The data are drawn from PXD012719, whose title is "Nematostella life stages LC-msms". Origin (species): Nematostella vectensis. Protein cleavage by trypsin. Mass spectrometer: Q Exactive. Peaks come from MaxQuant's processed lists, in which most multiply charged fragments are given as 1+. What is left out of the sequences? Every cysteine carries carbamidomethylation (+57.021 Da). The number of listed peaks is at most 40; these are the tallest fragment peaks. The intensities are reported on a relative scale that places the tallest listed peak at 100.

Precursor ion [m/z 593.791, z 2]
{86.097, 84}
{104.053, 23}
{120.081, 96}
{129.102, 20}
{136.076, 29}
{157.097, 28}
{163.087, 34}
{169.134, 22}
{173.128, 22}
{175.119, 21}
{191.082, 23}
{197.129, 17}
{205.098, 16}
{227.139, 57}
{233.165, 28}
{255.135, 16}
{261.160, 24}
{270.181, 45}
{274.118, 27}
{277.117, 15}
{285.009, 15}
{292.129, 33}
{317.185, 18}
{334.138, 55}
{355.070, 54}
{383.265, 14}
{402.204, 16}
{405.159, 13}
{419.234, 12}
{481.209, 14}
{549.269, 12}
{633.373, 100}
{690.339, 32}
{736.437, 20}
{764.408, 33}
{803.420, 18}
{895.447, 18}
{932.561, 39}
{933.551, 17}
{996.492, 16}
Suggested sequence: [+43.0058]-FTMMPFTLR - good, 85%; else another sequence or form - speculative, 15%
Calculated mass: 1185.5675 Da
Intensity explained: 45%
Bonds covered: 5 of 8
Protein: Peptidase M24 domain-containing protein (NEMVEDRAFT_v1g171629, A7SKM1)
Position in protein: 276-284
Protein's organism: Nematostella vectensis
Order not fixed by the main ion series: P5-L8
Annotated peaks:
y1: 175.119
y5: 633.373
y5^2: 317.185
y6: 764.408
y7: 895.447
y8: 996.492
b1: 191.082
b2: 292.129
b2-H2O: 274.118
b3-H2O: 405.159
a1: 163.087
L/I immonium: 86.097
M immonium: 104.053
F immonium: 120.081